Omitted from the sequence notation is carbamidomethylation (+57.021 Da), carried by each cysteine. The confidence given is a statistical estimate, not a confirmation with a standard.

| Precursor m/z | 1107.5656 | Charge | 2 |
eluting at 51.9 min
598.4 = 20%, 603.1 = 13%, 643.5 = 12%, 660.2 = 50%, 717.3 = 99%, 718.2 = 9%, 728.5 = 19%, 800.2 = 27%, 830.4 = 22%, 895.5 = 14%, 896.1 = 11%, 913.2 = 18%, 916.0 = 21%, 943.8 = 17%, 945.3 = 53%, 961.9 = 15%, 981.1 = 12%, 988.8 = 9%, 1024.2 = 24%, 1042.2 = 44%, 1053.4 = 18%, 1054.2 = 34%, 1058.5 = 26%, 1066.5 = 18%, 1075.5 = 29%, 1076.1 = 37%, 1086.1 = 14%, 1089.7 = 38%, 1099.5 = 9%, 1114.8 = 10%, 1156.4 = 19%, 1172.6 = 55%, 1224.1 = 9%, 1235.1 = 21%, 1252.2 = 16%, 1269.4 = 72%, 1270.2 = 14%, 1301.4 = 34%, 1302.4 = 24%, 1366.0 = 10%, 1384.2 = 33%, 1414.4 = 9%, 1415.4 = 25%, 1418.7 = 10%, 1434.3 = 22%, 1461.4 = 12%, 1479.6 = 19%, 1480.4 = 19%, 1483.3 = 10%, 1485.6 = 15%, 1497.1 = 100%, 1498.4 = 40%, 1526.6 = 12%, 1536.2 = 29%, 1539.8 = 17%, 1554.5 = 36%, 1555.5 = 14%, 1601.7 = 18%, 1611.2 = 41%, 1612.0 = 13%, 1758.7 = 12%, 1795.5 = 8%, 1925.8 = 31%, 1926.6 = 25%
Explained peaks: 603.1 [y5], 660.2 [y6], 717.3 [y7], 718.2 [y7 iso1], 800.2 [b8], 830.4 [y8], 895.5 [b9-18], 896.1 [b9-17], 913.2 [b9], 945.3 [y9], 1024.2 [b10-18], 1042.2 [b10], 1058.5 [y10], 1156.4 [b11], 1172.6 [y11], 1269.4 [b12], 1270.2 [b12 iso1], 1301.4 [y12], 1302.4 [y12 iso1], 1414.4 [y13], 1479.6 [b14-18], 1480.4 [b14-18 iso1], 1485.6 [y14], 1554.5 [b15], 1555.5 [b15 iso1]
Matches:
#1 NDVTLADAIENIDIGGPSMLR (near certain)
Chemical formula: C93H156N26O34S
Calculated mass: 2213.0998 Da
Precursor mass error: +7.6 ppm
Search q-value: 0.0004
Organism: Trichococcus patagoniensis
Residues the ladder does not order: N1-D7, P17-R21

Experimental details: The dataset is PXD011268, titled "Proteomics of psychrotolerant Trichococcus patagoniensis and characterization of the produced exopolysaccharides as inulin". The sample was obtained from Trichococcus patagoniensis. Sample details: strain: DSM 18806T; material: cells; treatment: growth at 30 °C; extract: French press lysate, in-gel tryptic digest; fraction: gel slice b. Cleavage enzyme: trypsin. Fragmentation: CID; instrument: LTQ Orbitrap. Fragment tolerance: 0.5 m/z.